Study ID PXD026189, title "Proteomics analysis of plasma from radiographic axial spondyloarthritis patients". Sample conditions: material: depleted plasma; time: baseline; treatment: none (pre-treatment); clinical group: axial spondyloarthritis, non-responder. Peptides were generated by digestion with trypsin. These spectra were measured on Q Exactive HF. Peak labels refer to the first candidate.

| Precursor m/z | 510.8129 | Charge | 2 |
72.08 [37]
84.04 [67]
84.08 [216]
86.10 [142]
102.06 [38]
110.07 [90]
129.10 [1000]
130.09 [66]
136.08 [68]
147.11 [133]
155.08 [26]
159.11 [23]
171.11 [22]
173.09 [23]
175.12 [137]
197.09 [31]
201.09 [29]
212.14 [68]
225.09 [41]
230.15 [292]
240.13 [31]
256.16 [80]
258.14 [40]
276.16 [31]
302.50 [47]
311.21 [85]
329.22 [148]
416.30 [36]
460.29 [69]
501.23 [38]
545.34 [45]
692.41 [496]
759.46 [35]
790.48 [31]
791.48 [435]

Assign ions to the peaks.
y1+ +R = 175.12 | y3+ +LK = 416.30 | y4+ +Q[Deamidated] = 545.34 | y5+ +F = 692.41 | y6+ +V = 791.48 | y7++ +K = 460.29 | b2+ +TK = 230.15 | b3+ +V = 329.22 | b2-H2O+ = 212.14 | b3-H2O+ = 311.21 | immonium V = 72.08 | immonium K-NH3 = 84.08 | immonium L/I = 86.10

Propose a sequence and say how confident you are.
1. TKVFQ[Deamidated]LKR - 0.98

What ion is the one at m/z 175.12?
m/z 175.12, ion y1+, the last residue (R), charge 1+.